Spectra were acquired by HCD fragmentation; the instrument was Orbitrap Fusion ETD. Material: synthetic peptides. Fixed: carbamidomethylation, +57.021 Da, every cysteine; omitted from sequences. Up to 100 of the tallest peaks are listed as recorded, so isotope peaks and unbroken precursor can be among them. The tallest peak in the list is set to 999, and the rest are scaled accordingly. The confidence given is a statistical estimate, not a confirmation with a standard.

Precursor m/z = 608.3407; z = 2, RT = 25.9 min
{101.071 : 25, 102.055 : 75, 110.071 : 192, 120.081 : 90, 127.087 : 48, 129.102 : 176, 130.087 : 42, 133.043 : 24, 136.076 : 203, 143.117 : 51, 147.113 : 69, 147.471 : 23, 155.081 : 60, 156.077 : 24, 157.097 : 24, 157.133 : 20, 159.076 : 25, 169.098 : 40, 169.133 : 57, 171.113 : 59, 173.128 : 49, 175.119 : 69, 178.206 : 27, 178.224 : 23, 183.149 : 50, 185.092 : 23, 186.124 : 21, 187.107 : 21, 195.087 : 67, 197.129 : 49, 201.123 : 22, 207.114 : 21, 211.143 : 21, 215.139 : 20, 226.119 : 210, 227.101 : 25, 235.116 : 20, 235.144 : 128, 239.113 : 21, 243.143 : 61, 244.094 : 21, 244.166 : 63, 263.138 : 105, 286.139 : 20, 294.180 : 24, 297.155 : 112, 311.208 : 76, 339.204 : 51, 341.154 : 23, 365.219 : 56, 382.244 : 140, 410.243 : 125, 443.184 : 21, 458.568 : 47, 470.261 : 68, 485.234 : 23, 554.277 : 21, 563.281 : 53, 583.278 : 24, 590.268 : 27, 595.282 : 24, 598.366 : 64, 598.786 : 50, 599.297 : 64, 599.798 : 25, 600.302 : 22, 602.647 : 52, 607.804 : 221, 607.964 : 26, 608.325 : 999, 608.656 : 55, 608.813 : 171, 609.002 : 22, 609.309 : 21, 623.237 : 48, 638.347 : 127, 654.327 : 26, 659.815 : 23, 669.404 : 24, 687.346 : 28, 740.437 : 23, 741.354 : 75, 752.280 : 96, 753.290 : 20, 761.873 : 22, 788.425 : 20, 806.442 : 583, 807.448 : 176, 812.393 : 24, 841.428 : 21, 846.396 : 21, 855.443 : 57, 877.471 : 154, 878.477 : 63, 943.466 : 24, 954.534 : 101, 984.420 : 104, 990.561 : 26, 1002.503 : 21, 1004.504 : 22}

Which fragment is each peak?
147.11	y1
244.17	y2
470.26	y4
638.35	y6
806.44	y8
877.47	y9
990.56	y10
155.08	b2
226.12	b3
339.20	b4
410.24	b5
129.10	y1-18
130.09	y1-17
788.43	y8-18
127.09	a2
311.21	a4
382.24	a5
563.28	int(PAPAPE)
102.06	imm E
807.45	y8 M+1
878.48	y9 M+1

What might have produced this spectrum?
GPALAPAPAPEPK, probability 0.99

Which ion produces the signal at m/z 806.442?
That's y8 at m/z 806.442, in other words the last 8 residues (PAPAPEPK), charge 1+.